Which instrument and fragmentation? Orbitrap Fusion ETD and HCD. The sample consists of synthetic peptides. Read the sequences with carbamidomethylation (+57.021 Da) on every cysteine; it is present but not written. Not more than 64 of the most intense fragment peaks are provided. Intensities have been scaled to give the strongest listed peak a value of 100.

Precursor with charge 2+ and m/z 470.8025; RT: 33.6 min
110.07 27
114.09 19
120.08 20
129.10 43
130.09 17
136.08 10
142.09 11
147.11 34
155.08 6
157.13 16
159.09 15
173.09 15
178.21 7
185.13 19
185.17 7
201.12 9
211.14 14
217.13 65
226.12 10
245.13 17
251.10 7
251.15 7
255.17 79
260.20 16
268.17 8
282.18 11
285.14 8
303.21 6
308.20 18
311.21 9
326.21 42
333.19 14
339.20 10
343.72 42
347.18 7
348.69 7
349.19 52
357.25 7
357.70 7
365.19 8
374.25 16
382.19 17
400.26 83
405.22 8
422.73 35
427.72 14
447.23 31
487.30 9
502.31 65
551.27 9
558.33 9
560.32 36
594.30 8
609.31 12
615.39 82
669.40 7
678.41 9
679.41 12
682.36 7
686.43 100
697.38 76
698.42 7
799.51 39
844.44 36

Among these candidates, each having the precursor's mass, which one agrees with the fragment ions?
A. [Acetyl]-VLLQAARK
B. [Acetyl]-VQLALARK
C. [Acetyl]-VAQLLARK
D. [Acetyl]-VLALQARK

D. Matched b and y ions by option: 9 for A, 6 for B, 6 for C and 13 for D.

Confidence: 85%
Peak labels: 686.43 y6, 400.26 y7(2+), 615.39 y5, 255.17 b2, 502.31 y4, 129.10 y1-18, 326.21 b3, 343.72 y6(2+), 799.51 y7, 147.11 y1, 114.09 a1, 185.13 internal LA, 308.20 y5(2+), 130.09 y1-17, 374.25 y3, 157.13 internal LA-28, 142.09 b1, 669.40 y6-17, 303.21 y2